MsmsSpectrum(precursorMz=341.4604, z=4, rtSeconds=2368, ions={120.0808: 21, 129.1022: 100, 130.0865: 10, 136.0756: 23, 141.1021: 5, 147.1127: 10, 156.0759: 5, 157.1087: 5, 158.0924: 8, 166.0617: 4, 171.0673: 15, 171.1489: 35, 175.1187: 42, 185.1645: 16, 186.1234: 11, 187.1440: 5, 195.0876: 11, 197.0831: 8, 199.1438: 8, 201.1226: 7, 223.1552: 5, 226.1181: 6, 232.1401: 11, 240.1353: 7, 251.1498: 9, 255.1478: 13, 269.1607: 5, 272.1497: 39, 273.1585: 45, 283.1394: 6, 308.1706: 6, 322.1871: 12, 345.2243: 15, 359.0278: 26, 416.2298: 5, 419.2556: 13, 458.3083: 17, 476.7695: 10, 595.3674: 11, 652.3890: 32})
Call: VVVIDGKGHLLGR
ID confidence: confident
Modified residues: none
Calculated monoisotopic mass: 1361.8143 Da
Explained intensity: 33%
Bonds covered: 9 of 12
Peptide ends: one end was not made by the enzyme
Peaks accounted for: y1-H2O+ 157.1087 | y1-NH3+ 158.0924 | a2+ 171.1489 | y1+ 175.1187 | b2+ 199.1438 | y2+ 232.1401 | int GHL 308.1706 | y3+ 345.2243 | y8++ 419.2556 | y4+ 458.3083 | y9++ 476.7695 | y5+ 595.3674 | y6+ 652.3890

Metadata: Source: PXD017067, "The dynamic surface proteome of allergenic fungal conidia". The sample: organism: Aspergillus fumigatus; strain: CEA17; genotype: wild type. Proteolysis: trypsin. MS/MS on Q Exactive, fragmentation by HCD.